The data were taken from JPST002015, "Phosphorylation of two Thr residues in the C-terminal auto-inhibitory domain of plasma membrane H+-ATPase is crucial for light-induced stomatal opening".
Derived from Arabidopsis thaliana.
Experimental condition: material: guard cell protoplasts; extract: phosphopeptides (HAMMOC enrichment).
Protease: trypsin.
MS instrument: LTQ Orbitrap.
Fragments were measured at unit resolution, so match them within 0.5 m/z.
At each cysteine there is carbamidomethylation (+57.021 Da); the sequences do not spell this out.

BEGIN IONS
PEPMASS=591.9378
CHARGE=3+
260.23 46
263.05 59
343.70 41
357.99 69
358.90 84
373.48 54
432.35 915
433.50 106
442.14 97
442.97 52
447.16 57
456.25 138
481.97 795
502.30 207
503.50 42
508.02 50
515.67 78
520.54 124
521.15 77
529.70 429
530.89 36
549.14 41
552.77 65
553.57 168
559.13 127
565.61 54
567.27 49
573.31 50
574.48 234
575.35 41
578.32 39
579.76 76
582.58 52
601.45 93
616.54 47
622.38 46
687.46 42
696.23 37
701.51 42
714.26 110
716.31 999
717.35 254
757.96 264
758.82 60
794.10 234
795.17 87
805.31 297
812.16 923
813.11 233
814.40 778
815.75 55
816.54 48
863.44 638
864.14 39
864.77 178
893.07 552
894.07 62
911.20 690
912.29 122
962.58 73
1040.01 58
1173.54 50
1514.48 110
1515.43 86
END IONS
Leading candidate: EEWT[Phospho]GEVFDVELIK (confident)
Modified residues: phosphorylation on T4
Molecular formula: C78H117N16O29P
Precursor error: +0.3 ppm
Intensity explained: 78%
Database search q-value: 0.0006
Peak annotations: 260.23 y2, 502.30 y4, 601.45 y5, 716.31 y6, 358.90 y6++, 863.44 y7, 432.35 y7++, 962.58 y8, 481.97 y8++, 574.48 y10++, 812.16 b6, 911.20 b7, 456.25 b7++, 529.70 b8++, 1514.48 b12, 757.96 b12++, 814.40 b13++, 616.54 y11-H3PO4++, 714.26 b6-H3PO4, 794.10 b6-H2O, 447.16 b7-H2O++, 520.54 b8-H2O++, 805.31 b13-H2O++, 559.13 precursor-H3PO4+++, 503.50 y4 isotope, 717.35 y6 isotope, 795.17 b6-H2O isotope, 813.11 b6 isotope, 912.29 b7 isotope, 1515.43 b12 isotope